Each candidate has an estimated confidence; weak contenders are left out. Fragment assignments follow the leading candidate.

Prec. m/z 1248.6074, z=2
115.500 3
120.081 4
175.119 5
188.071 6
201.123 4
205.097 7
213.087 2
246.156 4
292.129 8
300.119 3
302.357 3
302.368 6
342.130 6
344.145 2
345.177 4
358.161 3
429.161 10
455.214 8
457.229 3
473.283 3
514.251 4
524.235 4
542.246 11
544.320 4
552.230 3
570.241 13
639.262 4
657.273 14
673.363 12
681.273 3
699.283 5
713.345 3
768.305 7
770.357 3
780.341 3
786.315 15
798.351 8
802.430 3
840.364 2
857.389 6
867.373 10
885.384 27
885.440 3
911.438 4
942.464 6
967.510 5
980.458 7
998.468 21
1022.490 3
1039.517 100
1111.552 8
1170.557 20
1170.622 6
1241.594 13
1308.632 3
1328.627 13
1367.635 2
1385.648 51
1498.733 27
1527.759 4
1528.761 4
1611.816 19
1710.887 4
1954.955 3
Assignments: y1 +R = 175.119; y2 +A = 246.156; y4 +NI = 473.283; y5 +A = 544.320; y6 +E = 673.363; y8 +PD = 885.440; y9 +G = 942.464; y10 +P = 1039.517; y11 +M = 1170.557; y12 +A = 1241.594; y13 +S = 1328.627; y14 +G = 1385.648; y15 +I = 1498.733; y16 +I = 1611.816; y17 +V = 1710.887; y19 +DE = 1954.955; b3 +SPD = 300.119; b4 +E = 429.161; b5 +L = 542.246; b6 +D = 657.273; b7 +E = 786.315; b8 +V = 885.384; b9 +I = 998.468; b10 +I = 1111.552; y10-NH3 = 1022.490; y14-H2O = 1367.635; b5-H2O = 524.235; b6-H2O = 639.262; b7-H2O = 768.305; b8-H2O = 867.373; b9-H2O = 980.458; b13-H2O = 1308.632; a5 = 514.251; a8 = 857.389; internal-PD = 213.087; internal-PDE = 342.130; internal-DEV = 344.145; internal-DEL = 358.161; internal-PDEL = 455.214; internal-LDEV = 457.229; internal-PDELD = 570.241; internal-PDELDE = 699.283
ID: SPDELDEVIIGSAMPGPDEANIAR
Chance of being right: 90%
Not ruled out: none close
PTMs: none
Explained intensity: 84%
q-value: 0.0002
Measured neutral mass: 2495.200 Da
Stretches of unproven order: S1-D3, P17-D18, N21-I22

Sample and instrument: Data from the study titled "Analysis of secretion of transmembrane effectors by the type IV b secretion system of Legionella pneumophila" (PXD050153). The sample was prepared from Legionella pneumophila. The digest was prepared with trypsin. Instrument: Q Exactive; fragmentation: HCD.